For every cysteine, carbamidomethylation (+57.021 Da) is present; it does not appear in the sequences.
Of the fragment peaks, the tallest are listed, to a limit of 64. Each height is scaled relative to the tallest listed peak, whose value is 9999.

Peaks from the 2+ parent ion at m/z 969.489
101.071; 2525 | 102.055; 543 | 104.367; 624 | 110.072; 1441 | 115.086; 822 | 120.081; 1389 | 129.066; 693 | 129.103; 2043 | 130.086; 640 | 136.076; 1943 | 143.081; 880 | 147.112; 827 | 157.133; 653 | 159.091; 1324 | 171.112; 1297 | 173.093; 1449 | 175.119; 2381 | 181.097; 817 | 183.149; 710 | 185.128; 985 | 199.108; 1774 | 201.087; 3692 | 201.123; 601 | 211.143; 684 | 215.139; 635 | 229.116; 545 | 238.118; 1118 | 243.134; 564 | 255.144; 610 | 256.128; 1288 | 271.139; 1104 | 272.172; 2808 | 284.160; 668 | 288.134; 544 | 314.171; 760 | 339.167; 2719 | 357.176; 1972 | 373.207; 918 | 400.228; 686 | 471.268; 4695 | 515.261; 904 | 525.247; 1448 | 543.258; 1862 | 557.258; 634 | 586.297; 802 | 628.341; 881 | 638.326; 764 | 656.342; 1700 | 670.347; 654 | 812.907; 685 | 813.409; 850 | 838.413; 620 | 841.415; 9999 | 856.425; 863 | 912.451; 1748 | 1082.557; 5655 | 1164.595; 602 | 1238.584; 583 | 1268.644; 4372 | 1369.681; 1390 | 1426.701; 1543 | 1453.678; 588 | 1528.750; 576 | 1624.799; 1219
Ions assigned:
175.119: y1
272.172: y2
400.228: y3
471.268: y4
586.297: y5
841.415: y8
912.451: y9
1082.557: y11
1268.644: y12
1369.681: y13
1426.701: y14
1624.799: y16
812.907: y16++
201.087: b2
314.171: b3
670.347: b7
856.425: b8
255.144: y2-NH3
838.413: b8-H2O
173.093: a2
129.066: int(GA)
171.112: int(IG)
181.097: int(PT-H2O)
183.149: int(LP-CO)
199.108: int(PT)
211.143: int(LP)
215.139: int(EL-CO)
238.118: int(PTG-H2O)
243.134: int(EL)
256.128: int(PTG)
288.134: int(TW)
357.176: int(PTGT)
543.258: int(PTGTW)
656.342: int(PTGTWI)
101.071: imm Q
102.055: imm E
159.091: imm W
813.409: y16++ isotope
Possible identities:
- AELPTGTWIGAPSADAQPR 99%
Mods: none
Formula: C85H132N24O28
Theoretical neutral mass: 1936.9643 Da
Intensity explained: 72%
Observed mass: 1936.963 Da

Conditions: Species sampled: Bordetella bronchiseptica. Recorded for this sample: material: cells; medium: Stainer-Scholte medium. The protein sample was treated with trypsin for digestion. Spectrometer: Q Exactive.